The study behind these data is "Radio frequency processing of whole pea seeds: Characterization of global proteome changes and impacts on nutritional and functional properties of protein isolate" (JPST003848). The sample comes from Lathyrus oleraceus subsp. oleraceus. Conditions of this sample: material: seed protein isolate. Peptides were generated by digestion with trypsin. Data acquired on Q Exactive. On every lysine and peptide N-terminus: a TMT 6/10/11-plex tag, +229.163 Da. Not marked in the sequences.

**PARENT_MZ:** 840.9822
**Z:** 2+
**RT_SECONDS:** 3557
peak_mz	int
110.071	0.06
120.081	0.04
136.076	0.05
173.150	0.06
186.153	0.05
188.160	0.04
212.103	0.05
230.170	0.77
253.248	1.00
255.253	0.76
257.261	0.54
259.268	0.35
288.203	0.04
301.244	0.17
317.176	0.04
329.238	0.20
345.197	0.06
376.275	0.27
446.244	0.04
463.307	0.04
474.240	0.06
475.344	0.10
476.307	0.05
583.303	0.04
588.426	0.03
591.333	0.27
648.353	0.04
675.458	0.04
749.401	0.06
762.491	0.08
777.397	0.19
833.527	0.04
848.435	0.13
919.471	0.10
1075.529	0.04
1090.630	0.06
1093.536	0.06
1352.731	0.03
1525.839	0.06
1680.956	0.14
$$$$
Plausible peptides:
1. VFDGEAASSLVK (confidence 99%)
Elemental formula: C70[13C]8H127N15[15N]2O23
Calculated mass: 1679.9500 Da
Precursor error: -0.1 ppm
Share of listed intensity explained: 47%
Bonds covered: 11 of 11
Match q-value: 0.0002
Observed mass: 1679.950 Da
Order not fixed by the main ion series: none
Assignments: y1 (376.275) | y2 (475.344) | y3 (588.426) | y4 (675.458) | y5 (762.491) | y6 (833.527) | y9 (1090.630) | y11 (1352.731) | b1 (329.238) | b2 (476.307) | b3 (591.333) | b4 (648.353) | b5 (777.397) | b6 (848.435) | b7 (919.471) | b9 (1093.536) | b9-H2O (1075.529) | a1 (301.244) | a5 (749.401) | prec (1680.956) | Imm-F (120.081) | cleaved tag (230.170)